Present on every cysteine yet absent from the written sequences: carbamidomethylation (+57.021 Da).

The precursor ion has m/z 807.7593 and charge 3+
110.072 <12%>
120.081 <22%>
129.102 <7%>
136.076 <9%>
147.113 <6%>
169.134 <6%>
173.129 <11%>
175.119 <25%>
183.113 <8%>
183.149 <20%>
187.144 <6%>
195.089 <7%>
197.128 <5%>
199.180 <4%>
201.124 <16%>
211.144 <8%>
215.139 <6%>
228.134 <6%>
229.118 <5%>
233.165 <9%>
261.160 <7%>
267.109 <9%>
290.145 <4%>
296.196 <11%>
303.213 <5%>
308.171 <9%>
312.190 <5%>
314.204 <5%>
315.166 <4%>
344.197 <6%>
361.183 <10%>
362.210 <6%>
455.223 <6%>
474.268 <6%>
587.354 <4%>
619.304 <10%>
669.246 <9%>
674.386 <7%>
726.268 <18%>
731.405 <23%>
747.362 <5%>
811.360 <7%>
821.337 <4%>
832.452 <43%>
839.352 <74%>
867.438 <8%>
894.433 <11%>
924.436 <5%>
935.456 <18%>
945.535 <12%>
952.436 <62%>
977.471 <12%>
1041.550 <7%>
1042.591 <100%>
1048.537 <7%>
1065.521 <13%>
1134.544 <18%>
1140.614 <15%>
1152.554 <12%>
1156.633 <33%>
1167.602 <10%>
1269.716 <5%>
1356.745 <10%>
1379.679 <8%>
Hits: {"HEETGN(deam)GLIISLNPITGSLIGER": 0.95}
Mods: deamidation on N6
Monoisotopic mass: 2420.2547 Da
Intensity explained: 72%
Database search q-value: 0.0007
Measured neutral mass: 2420.256 Da
Stretches of unproven order: H1-E2, E3-N6, G21-E22
Peaks accounted for: y10 = 1042.591, b8 = 839.352, b9 = 952.436, y8 = 832.452, y11 = 1156.633, y1 = 175.119, y7 = 731.405, PI-CO internal = 183.149, b11-H2O = 1134.544, b7 = 726.268, IS internal = 201.124, b10 = 1065.521, y9 = 945.535, b11 = 1152.554, immonium H = 110.072, IS-CO internal = 173.129, y13 = 1356.745, y3 = 361.183, b6 = 669.246, b2 = 267.109, b13 = 1379.679, PI internal = 211.144, IS-H2O internal = 183.113, y6 = 674.386, a8 = 811.360, y4 = 474.268, IT internal = 215.139, LN internal = 228.134, IT-CO internal = 187.144, IT-H2O internal = 197.128, a9 = 924.436, PIT internal = 312.190, y12 = 1269.716, SLN internal = 315.166, y5 = 587.354, b8-H2O = 821.337

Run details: Organisms in this study: Spodoptera frugiperda and Trichoplusia ni. Conditions of this sample: strain: Sf21; material: cells; extract: tryptic peptides, high pH reversed-phase prefractionated; method: MaxQuant Andromeda peak list, HCD FTMS. Digestion: trypsin. The software merged each recognised isotope cluster into one peak at charge 1.